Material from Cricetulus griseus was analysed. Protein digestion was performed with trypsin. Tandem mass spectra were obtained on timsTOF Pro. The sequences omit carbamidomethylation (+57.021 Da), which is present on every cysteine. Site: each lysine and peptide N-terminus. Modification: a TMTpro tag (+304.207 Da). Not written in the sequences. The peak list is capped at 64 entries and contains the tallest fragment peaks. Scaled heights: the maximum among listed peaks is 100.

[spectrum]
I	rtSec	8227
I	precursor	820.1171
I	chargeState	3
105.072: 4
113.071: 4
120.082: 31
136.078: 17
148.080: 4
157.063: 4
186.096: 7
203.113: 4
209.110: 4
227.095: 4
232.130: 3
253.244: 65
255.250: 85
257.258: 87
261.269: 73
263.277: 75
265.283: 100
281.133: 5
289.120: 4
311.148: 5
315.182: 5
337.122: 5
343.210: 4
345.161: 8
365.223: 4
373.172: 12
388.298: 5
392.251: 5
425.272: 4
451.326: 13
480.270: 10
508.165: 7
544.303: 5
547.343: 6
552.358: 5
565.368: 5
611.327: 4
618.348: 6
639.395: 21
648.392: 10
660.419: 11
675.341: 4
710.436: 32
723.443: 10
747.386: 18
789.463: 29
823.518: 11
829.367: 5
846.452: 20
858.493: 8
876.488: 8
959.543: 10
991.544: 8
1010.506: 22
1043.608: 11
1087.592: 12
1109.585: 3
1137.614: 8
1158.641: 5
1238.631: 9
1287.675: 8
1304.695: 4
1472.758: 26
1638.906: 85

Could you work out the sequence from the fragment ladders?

With a charge of 3+, the precursor at m/z 820.1171 amounts to 2457.329 Da as a neutral molecule.

y-ion ladder, read starting at the C-terminus, from H2O plus a proton (19.018):
y1 451.326: +432.308 = K(+304.21)
y2 552.358: +101.032 = T
y3 639.395: +87.037 = S
y4 710.436: +71.041 = A
y5 823.518: +113.082 = L/I
y7 1043.608: +220.090 = maybe G + Y; order not shown
MH+ exceeds the last y ion by 1414.73, corresponding to residues not identified by this step

b series, read from the N-terminus, starting from a proton (1.007):
b1 392.251: +391.244 = S with the terminal +304.21
b3 618.348: +226.097 = maybe E + P; order not shown
b4 747.386: +129.038 = E
b5 846.452: +99.066 = V
b6 959.543: +113.091 = L/I
b7 1087.592: +128.049 = Q
b8 1158.641: +71.049 = A
b9 1287.675: +129.034 = E
b11 1472.758: +185.083 = maybe A + N, or G + Q; order not shown

The complement of y 1043.608 lies 128.06 from b 1287.675: Q
The complement of y 1043.608 lies 57.02 from b 1472.758: G
The complement of y 823.518 lies 163.07 from b 1472.758: Y

Partial sequence: S<gap 226.097>EVLQAEQGYLASTK. Leu and Ile weigh the same, so both are written L.

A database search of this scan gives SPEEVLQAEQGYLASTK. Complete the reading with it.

- PE: calculated 226.095, observed 226.097
Calculated mass 2457.325 Da; observed 2457.329 Da.

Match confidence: 0.99
Assigned peaks: y4 710.436; b11 1472.758; y3 639.395; b5 846.452; b4 747.386; immonium Y 136.078; y1 451.326; b7 1087.592; y7 1043.608; y5 823.518; b6 959.543; b9 1287.675; b3 618.348; b8 1158.641; y2 552.358; b1 392.251